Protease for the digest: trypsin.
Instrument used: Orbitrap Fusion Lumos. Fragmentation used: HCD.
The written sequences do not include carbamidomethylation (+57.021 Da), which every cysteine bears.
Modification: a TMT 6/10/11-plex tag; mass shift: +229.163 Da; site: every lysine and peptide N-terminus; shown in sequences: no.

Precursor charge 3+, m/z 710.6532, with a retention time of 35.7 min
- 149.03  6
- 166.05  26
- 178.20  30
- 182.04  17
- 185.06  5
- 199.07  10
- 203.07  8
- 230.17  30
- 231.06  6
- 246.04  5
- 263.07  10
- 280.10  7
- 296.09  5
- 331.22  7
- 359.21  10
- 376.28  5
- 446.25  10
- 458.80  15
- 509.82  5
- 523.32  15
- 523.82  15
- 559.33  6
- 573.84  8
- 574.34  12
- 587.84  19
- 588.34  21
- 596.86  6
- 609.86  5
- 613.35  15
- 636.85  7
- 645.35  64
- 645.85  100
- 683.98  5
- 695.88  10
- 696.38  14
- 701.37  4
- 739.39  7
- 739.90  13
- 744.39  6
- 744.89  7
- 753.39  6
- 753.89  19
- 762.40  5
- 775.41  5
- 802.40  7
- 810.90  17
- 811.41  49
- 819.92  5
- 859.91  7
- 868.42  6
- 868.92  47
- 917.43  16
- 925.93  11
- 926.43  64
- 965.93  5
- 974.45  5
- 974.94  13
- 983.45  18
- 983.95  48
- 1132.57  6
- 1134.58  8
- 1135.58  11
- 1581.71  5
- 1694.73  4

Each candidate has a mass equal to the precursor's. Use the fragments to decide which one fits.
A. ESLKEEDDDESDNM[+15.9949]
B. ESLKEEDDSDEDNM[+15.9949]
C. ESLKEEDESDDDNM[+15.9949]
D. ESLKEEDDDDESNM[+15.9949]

Option C: ESLKEEDESDDDNM[+15.9949]. b and y ions matched in the spectrum: 11 for A, 11 for B, 13 for C and 10 for D.

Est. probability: 99%
Assigned peaks:
645.85 → b7++ isotope
645.35 → b7++
230.17 → tag ion
166.05 → y1
588.34 → b6++ isotope
587.84 → b6++
810.90 → b10++
917.43 → b12-NH3++
458.80 → b4++
523.32 → b5++
523.82 → b5++ isotope
925.93 → b12++
263.07 → y2-NH3
446.25 → b2
359.21 → b1
744.89 → b9-H2O++ isotope
331.22 → a1
280.10 → y2
868.42 → b11++
559.33 → b3
744.39 → b9-H2O++
753.39 → b9++
974.45 → b13-NH3++